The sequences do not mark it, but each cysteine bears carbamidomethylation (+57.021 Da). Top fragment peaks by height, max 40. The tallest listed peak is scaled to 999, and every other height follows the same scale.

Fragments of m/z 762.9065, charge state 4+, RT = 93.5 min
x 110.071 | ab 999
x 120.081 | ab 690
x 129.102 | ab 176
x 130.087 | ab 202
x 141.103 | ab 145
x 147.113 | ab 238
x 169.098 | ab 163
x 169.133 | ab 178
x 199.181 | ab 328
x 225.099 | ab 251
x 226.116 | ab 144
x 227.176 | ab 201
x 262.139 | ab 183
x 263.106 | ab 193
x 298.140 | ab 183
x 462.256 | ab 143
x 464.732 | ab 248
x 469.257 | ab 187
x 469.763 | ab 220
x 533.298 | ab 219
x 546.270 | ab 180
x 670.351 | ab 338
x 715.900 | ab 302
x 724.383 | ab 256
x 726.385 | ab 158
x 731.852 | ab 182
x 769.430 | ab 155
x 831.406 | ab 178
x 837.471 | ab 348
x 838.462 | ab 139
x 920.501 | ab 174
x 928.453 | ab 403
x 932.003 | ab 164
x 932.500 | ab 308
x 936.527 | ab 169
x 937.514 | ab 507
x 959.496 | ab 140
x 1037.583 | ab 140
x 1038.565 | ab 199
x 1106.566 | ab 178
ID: LLSHCLLVTLAAHLPAEFTPAVHASLDK and an aluminium ion in place of three protons (+23.958 Da), position not fixed by the fragments (good, 90%)
Labelled peaks:
x 110.071 | ab 999 | ion H immonium
x 120.081 | ab 690 | ion F immonium
x 129.102 | ab 176 | ion y1-H2O
x 130.087 | ab 202 | ion y1-NH3
x 141.103 | ab 145 | ion int. PA-CO
x 147.113 | ab 238 | ion y1
x 169.098 | ab 163 | ion int. PA
x 169.133 | ab 178 | ion ?
x 199.181 | ab 328 | ion a2
x 225.099 | ab 251 | ion int. SH
x 226.116 | ab 144 | ion ?
x 227.176 | ab 201 | ion b2
x 262.139 | ab 183 | ion y2
x 263.106 | ab 193 | ion ?
x 298.140 | ab 183 | ion ?
x 462.256 | ab 143 | ion y4
x 464.732 | ab 248 | ion ?
x 469.257 | ab 187 | ion y9^2+
x 469.763 | ab 220 | ion ?
x 533.298 | ab 219 | ion y5
x 546.270 | ab 180 | ion ?
x 670.351 | ab 338 | ion y6
x 715.900 | ab 302 | ion ?
x 724.383 | ab 256 | ion b6
x 726.385 | ab 158 | ion ?
x 731.852 | ab 182 | ion ?
x 769.430 | ab 155 | ion y7
x 831.406 | ab 178 | ion ?
x 837.471 | ab 348 | ion b7
x 838.462 | ab 139 | ion ?
x 920.501 | ab 174 | ion y9-NH3
x 928.453 | ab 403 | ion ?
x 932.003 | ab 164 | ion ?
x 932.500 | ab 308 | ion b17^2+
x 936.527 | ab 169 | ion b8
x 937.514 | ab 507 | ion y9
x 959.496 | ab 140 | ion ?
x 1037.583 | ab 140 | ion b9
x 1038.565 | ab 199 | ion y10
x 1106.566 | ab 178 | ion y21^2+

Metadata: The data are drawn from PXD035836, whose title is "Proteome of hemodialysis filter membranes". Sample: Homo sapiens. The sample: material: hemodialysis membrane eluate; clinical group: end stage renal disease; treatment: hemodialysis; extract: chaotropic buffer elution; time: day 9; method: Orbitrap Exploris 480 with FAIMS. Proteins were cut into peptides with trypsin. MS/MS fragmentation: HCD.